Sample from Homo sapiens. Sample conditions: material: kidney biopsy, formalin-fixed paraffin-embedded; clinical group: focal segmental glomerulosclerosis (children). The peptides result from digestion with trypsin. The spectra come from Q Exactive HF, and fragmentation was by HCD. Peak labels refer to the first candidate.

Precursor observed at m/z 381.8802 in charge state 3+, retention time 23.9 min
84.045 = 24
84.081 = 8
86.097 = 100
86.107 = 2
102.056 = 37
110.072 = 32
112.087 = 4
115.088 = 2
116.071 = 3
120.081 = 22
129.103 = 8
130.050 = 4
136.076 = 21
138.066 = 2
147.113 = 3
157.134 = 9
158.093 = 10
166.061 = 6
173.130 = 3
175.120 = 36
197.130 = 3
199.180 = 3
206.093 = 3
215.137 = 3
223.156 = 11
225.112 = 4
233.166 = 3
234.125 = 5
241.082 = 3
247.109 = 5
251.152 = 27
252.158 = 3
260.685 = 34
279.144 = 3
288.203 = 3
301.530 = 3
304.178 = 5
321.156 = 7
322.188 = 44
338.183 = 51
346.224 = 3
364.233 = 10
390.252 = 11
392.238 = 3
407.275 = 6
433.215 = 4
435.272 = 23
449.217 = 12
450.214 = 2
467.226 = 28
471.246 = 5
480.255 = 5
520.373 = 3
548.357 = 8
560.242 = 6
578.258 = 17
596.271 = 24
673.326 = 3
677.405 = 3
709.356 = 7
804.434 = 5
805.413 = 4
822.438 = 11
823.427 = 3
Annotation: 175.120 = y1 +R, 338.183 = y2 +Y, 467.226 = y3 +E, 596.271 = y4 +E, 709.356 = y5 +L, 822.438 = y6 +L, 480.255 = y7++ +H, 322.188 = b3 +ALH, 435.272 = b4 +L, 548.357 = b5 +L, 677.405 = b6 +E, 158.093 = y1-NH3, 321.156 = y2-NH3, 449.217 = y3-H2O, 225.112 = y3-H2O++, 578.258 = y4-H2O, 804.434 = y6-H2O, 805.413 = y6-NH3, 471.246 = y7-H2O++, 304.178 = b3-H2O, 157.134 = a2, 407.275 = a4, 223.156 = int(LH-CO), 251.152 = int(LH), 364.233 = int(LHL), 84.045 = imm E-H2O, 86.097 = imm L/I, 102.056 = imm E, 110.072 = imm H, 112.087 = imm R-NH3, 136.076 = imm Y
Candidates:
1) ALHLLEEYR | firm, 99%
Mods: none
Calculated mass: 1142.6084 Da
Precursor error: +9.0 ppm
Share of listed intensity explained: 77%
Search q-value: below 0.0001
From protein: Disks large homolog 1 (DLG1, Q12959)
Order taken from the database: A1-L2